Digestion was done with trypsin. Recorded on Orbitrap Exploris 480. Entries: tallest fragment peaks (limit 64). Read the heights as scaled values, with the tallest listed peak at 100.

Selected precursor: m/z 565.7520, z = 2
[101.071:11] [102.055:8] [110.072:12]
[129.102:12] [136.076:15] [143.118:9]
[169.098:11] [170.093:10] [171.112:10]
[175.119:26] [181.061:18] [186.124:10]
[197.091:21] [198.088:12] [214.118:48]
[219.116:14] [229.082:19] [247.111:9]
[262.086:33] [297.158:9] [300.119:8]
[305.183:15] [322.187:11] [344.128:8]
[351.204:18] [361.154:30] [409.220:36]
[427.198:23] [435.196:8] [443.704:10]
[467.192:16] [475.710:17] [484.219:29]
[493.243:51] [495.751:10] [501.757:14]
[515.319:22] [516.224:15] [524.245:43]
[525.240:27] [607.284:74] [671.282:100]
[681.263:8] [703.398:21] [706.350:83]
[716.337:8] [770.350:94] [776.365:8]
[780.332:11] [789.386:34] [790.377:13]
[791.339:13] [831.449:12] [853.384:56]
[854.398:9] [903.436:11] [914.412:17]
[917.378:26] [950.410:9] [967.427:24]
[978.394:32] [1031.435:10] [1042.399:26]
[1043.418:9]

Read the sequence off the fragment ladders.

For precursor m/z 565.7520 and charge 2+: neutral mass 1129.489 Da.

Take water plus a proton (19.018) as the start and read the y series from the C-terminus:
y1 175.119: +156.101 = R
y2 322.187: +147.068 = F
y3 409.220: +87.033 = S
y4 524.245: +115.025 = D
y5 671.282: +147.037 = M(+15.99)
y6 770.350: +99.068 = V
y7 917.378: +147.028 = M(+15.99)
y8 1031.435: +114.057 = N
What is left from the last y ion to MH+: 99.06 = V

From the N-terminus, the b series, with one proton (1.007) as its origin:
b2 214.118: +213.111 = a gap that fits G + R, or N + V (order open)
b3 361.154: +147.036 = M(+15.99)

The matching sequence is VNM[Oxidation]VM[Oxidation]DSFR, which has a calculated mass of 1129.490 Da.

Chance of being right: 0.99
Peak annotations:
175.119	y1
186.124	a2
197.091	b2-NH3
214.118	b2
297.158	b3-CH4SO
322.187	y2
344.128	b3-NH3
361.154	b3
409.220	y3
484.219	y8-CH4SO(2+)
516.224	y8(2+)
524.245	y4
607.284	y5-CH4SO
671.282	y5
706.350	y6-CH4SO
770.350	y6
853.384	y7-CH4SO
917.378	y7
967.427	y8-CH4SO
1031.435	y8